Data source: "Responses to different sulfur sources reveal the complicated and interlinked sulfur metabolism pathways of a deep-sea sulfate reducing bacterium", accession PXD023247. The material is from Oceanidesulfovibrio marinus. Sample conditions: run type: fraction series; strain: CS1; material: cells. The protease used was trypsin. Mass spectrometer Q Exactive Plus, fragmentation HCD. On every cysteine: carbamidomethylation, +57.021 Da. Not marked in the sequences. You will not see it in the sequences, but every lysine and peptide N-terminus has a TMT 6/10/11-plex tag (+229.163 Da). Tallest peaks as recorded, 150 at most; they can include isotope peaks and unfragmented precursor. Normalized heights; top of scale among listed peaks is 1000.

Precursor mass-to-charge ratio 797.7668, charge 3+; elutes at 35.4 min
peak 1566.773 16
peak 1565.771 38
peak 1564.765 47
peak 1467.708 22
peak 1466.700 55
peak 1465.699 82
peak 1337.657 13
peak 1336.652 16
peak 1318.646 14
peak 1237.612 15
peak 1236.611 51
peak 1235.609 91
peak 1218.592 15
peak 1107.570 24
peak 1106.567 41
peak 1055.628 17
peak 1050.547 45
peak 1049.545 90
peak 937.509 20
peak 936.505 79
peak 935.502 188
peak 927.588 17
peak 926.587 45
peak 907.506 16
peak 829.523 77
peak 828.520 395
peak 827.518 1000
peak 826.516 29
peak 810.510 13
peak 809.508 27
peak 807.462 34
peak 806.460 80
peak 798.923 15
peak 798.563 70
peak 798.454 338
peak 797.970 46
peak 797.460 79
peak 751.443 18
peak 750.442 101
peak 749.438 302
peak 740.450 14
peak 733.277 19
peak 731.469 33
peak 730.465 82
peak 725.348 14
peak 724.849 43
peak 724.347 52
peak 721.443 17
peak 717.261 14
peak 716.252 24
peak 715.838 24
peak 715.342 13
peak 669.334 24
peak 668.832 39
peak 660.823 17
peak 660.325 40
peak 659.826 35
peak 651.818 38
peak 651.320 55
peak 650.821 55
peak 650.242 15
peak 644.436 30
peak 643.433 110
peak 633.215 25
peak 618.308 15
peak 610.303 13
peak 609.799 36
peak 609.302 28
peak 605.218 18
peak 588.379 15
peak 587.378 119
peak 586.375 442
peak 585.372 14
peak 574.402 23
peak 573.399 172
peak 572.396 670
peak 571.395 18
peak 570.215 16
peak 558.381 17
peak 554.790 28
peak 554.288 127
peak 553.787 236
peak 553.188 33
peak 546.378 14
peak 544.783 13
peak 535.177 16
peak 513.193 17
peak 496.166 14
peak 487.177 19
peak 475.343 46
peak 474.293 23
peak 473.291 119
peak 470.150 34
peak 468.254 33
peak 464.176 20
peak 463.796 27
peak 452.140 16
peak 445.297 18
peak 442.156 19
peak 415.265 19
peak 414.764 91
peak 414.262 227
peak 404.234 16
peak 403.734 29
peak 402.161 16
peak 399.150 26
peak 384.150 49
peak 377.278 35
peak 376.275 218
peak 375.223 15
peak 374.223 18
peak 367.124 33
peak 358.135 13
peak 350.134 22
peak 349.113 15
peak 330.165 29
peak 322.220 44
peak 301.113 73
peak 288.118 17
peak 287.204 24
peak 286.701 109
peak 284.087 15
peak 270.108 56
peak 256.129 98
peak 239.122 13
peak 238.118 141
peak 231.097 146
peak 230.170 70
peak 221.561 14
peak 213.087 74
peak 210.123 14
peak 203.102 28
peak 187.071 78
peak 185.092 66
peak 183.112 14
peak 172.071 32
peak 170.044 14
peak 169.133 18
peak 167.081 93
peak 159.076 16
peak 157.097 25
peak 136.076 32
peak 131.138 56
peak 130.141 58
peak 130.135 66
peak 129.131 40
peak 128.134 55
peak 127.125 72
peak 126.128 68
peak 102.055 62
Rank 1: GSVIYGENGETEVPSAPVK
Certainty: 0.99
Next best: n/a
Modified residues: only the fixed ones
Share of listed intensity explained: 77%
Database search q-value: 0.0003
Marked peaks: 102.055: imm. E; 126.128: reporter ion; 127.125: reporter ion; 128.134: reporter ion; 129.131: reporter ion; 130.135: reporter ion; 130.141: reporter ion; 131.138: reporter ion; 136.076: imm. Y; 157.097: int(PS-28); 159.076: int(SA); 167.081: int(PS-18); 172.071: int(NG); 185.092: int(PS); 187.071: int(GE); 203.102: int(ET-28); 213.087: int(ET-18); 230.170: whole tag; 231.097: int(ET); 238.118: int(PSA-18); 239.122: int(PSA-18) iso1; 256.129: int(PSA); 270.108: int(GET-18); 286.701: y3^2; 287.204: y3^2 iso1; 288.118: int(GET); 301.113: int(GEN); 322.220: y4^2; 330.165: int(TEV); 350.134: int(YGE); 358.135: int(GENG); 374.223: b2; 376.275: y1; 377.278: y1 iso1; 402.161: int(NGET); 414.262: y6^2; 414.764: y6^2 iso1; 415.265: y6^2 iso2; 445.297: a3; 463.796: y7^2; 464.176: int(YGEN); 473.291: b3; 474.293: b3 iso1; 475.343: y2; 558.381: a4; 572.396: y3; 573.399: y3 iso1; 574.402: y3 iso2; 586.375: b4; 587.378: b4 iso1; 588.379: b4 iso2; 643.433: y4; 644.436: y4 iso1; 721.443: a5; 730.465: y5; 731.469: y5 iso1; 749.438: b5; 750.442: b5 iso1; 751.443: b5 iso2; 806.460: b6; 807.462: b6 iso1; 809.508: y6-18; 810.510: y6-18 iso1; 827.518: y6; 828.520: y6 iso1; 829.523: y6 iso2; 907.506: a7; 926.587: y7; 927.588: y7 iso1; 935.502: b7; 936.505: b7 iso1; 937.509: b7 iso2; 1049.545: b8; 1050.547: b8 iso1; 1055.628: y8; 1106.567: b9; 1107.570: b9 iso1; 1218.592: b10-17; 1235.609: b10; 1236.611: b10 iso1; 1237.612: b10 iso2; 1318.646: b11-18; 1336.652: b11; 1337.657: b11 iso1; 1465.699: b12; 1466.700: b12 iso1; 1467.708: b12 iso2; 1564.765: b13; 1565.771: b13 iso1; 1566.773: b13 iso2